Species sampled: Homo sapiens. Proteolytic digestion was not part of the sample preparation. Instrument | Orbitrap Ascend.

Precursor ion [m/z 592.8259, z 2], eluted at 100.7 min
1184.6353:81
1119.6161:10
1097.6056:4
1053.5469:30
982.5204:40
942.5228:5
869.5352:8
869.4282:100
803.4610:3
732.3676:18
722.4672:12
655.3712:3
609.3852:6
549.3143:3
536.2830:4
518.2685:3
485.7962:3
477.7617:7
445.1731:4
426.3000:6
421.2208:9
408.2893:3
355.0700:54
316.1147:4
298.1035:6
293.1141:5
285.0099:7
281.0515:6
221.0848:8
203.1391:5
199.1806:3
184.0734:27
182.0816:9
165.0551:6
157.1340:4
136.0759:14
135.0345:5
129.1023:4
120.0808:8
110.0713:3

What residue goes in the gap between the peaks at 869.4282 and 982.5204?
Difference 113.0922, in line with leucine or isoleucine (L/I) (residue mass 113.0841).

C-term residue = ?
Residue: leucine or isoleucine (L/I).

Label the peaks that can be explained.
110.0713 H immonium, 120.0808 F immonium, 203.1391 y2+, 298.1035 b3-H2O+, 316.1147 b3+, 445.1731 b4-H2O+, 485.7962 y8++, 518.2685 b9-H2O++, 609.3852 y5+, 722.4672 y6+, 732.3676 b6+, 869.4282 b7+, 869.5352 y7+, 982.5204 b8+, 1053.5469 b9+

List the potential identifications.
  [Acetyl]-GDTFIRHIAL (high)

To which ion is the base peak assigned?
You are looking at b7+ at m/z 869.4282, which corresponds to the first 7 residues (GDTFIRH), charge 1+.

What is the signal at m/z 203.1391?
m/z 203.1391 is labelled y2+, which refers to the last 2 residues (AL), charge 1+.

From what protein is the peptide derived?
Putative neutrophil cytosol factor 1B (NCF1B, A6NI72), residues 2 to 11 (other genes whose proteins hold it: 1).

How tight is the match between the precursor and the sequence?
Calculated m/z 592.8248 implies an error of +1.9 ppm.